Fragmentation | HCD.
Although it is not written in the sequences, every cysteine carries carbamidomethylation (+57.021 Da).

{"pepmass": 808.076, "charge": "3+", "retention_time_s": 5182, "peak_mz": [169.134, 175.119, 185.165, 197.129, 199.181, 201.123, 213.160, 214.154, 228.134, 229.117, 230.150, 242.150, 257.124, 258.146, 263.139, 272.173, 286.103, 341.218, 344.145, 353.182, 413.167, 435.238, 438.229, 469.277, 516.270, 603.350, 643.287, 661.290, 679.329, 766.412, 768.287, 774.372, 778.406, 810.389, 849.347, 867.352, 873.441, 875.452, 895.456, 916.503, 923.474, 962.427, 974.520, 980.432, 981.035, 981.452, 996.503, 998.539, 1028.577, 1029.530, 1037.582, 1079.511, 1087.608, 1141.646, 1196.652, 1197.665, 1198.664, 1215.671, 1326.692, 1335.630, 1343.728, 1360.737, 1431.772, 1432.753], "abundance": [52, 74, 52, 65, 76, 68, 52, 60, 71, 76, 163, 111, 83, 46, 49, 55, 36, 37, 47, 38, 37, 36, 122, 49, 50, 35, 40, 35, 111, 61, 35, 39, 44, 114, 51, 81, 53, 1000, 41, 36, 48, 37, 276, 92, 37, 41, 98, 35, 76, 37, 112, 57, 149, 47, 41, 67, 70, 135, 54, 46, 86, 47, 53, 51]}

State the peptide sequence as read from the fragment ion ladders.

The neutral mass of the precursor (m/z 808.076, 3+) is 2421.206 Da.

y ladder, starting at 19.018 for water plus a proton, read from the C-terminus:
y1 175.119: +156.101 = R
y? 516.270: +341.151 = unidentified residues
y? 679.329: +163.059 = Y
y? 778.406: +99.077 = V
y? 875.452: +97.046 = P
y? 974.520: +99.068 = V
y? 1087.608: +113.088 = L/I
y? 1215.671: +128.063 = Q
y? 1343.728: +128.057 = Q
The whole peptide (MH+) lies 1078.49 above the last y ion, matching unidentified residues

Here is the b series, read from the N-terminus and starting from a proton (1.007):
b2 229.117: +228.110 = a mass that would fit D + L/I, or E + V, or M + P
b3 344.145: +115.028 = a mass that would fit D
b? 768.287: +424.142 = unidentified residues
b? 867.352: +99.065 = V
b? 980.432: +113.080 = L/I
b? 1079.511: +99.079 = V
b? 1335.630: +256.119 = a mass that would fit Q + Q

Partial sequence: (228.110 Da)(115.028 Da)(424.142 Da)VLVQQLVPVY(341.151 Da)R. Each L may be isoleucine.

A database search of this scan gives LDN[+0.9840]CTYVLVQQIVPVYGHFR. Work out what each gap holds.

228.110: LD, 228.111 by calculation
115.028: N[+0.9840], 115.027 by calculation
424.142: C[+57.0215]TY, 424.142 by calculation
341.151: GHF, 341.149 by calculation
Peptide mass: 2421.215 Da (calculated).

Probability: 0.99
Annotated peaks: 875.452 y7 | 974.520 y8 | 1087.608 y9 | 1215.671 y10 | 438.229 y7^2+ | 679.329 y5 | 242.150 int. QI | 980.432 b8 | 1343.728 y11 | 257.124 int. QQ | 867.352 b7 | 229.117 b2 | 175.119 y1 | 228.134 int. VQ | 201.123 a2 | 197.129 int. VP | 214.154 int. QI-28 | 1079.511 b9 | 1326.692 y11-17 | 169.134 int. VP-28 | 213.160 int. VL | 185.165 int. VL-28 | 849.347 b7-18 | 516.270 y4 | 469.277 int. LVQQ | 263.139 int. YV | 344.145 b3 | 1335.630 b11 | 778.406 y6 | 341.218 int. LVQ | 962.427 b8-18 | 768.287 b6